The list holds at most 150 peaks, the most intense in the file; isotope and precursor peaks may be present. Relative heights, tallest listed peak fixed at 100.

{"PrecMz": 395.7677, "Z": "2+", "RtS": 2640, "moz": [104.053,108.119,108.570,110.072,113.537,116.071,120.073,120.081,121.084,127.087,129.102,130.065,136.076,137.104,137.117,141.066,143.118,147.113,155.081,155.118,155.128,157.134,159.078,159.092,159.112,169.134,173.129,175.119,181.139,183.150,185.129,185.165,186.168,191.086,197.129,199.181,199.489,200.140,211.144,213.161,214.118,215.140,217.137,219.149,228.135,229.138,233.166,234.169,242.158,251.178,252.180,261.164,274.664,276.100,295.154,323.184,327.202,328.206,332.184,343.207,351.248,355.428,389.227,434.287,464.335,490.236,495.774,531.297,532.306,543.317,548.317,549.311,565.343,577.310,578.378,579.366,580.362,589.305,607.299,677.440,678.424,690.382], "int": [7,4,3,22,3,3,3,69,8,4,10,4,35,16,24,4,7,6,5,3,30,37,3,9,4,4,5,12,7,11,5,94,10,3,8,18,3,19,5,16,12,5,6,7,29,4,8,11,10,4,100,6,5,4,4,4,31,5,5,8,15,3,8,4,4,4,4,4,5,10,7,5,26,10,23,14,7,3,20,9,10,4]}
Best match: LVNIVPK(+8.01) (prob. 99%)
Mods: a heavy SILAC label on K7; Backbone bonds with an ion: 6 of 6; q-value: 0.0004; Source protein: Periphilin-1 (PPHLN1, Q8NEY8); Residues the ladder does not order: none
Fragment annotation:
252.180 y2
185.165 a2
327.202 b3
155.128 y1
137.117 y1-H2O
578.378 y5
213.161 b2
351.248 y3
234.169 y2-H2O
186.168 a2 isotope
677.440 y6
328.206 b3 isotope
464.335 y4

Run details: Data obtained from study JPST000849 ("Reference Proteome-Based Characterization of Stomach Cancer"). The sample was sourced from Homo sapiens. Sample conditions: strain: SNU-1; material: cells; health: stomach cancer; fraction: fraction 7. The sample was digested using trypsin. Peptides were fragmented with HCD and the spectra were recorded on Q Exactive.